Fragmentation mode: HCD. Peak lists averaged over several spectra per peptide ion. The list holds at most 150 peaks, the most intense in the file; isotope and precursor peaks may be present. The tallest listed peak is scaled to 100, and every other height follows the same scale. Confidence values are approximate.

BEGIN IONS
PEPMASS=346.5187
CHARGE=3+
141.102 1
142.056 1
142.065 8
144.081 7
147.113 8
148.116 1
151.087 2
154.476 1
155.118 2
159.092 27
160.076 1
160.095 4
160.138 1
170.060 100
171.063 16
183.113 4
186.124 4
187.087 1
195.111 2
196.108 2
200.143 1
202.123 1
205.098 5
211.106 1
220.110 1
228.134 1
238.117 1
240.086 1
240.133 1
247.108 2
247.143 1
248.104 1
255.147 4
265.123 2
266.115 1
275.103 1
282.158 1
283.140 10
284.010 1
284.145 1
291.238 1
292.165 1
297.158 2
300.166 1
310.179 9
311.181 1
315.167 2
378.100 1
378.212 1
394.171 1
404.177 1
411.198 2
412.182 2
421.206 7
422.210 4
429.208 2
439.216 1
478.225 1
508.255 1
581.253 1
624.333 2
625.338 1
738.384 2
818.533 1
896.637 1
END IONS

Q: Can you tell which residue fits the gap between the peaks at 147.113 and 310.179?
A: The peaks are 163.066 apart, matching tyrosine (Y) with residue mass 163.063.

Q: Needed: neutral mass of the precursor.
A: Take the m/z, subtract 1.00728, multiply what remains by 3, and you get 1036.534 Da.

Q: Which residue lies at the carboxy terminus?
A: Lysine, i.e. K.

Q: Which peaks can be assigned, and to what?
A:
147.113  y1 +K
310.179  y2 +Y
439.216  y3 +E
220.110  y3++
624.333  y5 +GK
738.384  y6 +N
300.166  b2 +WL
292.165  y2-H2O
421.206  y3-H2O
211.106  y3-H2O++
282.158  b2-H2O
297.158  internal GKE-H2O
315.167  internal GKE
429.208  internal NGKE
478.225  internal GKEY
159.092  W immonium
148.116  y1 iso1
160.095  W immonium iso1
311.181  y2 iso1
422.210  y3-H2O iso1
625.338  y5 iso1

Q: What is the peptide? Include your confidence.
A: WLNGKEYK (prob. 99%)

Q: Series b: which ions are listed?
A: b2.

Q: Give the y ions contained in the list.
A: y1, y2, y3, y5 and y6.

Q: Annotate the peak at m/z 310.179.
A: The annotation at m/z 310.179 is y2, which stands for the last 2 residues (YK), charge 1+.